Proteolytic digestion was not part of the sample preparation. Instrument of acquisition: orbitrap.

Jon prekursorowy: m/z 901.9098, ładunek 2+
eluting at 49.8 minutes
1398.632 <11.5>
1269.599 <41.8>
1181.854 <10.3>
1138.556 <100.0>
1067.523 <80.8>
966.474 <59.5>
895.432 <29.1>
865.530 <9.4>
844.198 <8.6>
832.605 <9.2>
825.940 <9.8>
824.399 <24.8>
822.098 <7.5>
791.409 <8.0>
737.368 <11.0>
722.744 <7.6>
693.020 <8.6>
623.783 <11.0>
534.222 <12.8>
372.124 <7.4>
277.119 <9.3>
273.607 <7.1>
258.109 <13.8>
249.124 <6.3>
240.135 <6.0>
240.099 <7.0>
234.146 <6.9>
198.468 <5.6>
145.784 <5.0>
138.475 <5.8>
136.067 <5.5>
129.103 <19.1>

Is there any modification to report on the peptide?
Modifications to report: none.

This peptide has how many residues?
17 residues long.

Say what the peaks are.
234.146 y2 | 240.099 int EQ-H2O | 249.124 a2 | 258.109 int EQ | 277.119 b2 | 534.222 b4 | 737.368 y7 | 824.399 y8 | 895.432 y9 | 966.474 y10 | 1067.523 y11 | 1138.556 y12 | 1269.599 y13 | 1398.632 y14

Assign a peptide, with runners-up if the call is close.
FEQEMATAASSSSLEKS
Chance of being right: 99%
Other contenders: nothing close

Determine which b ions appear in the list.
b2 and b4.

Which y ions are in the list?
y2, y7, y8, y9, y10, y11, y12, y13 and y14.

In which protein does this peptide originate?
Actin, cytoplasmic 2 (ACTG1, P63261), residues 223 to 239 (other genes whose proteins hold it: 2).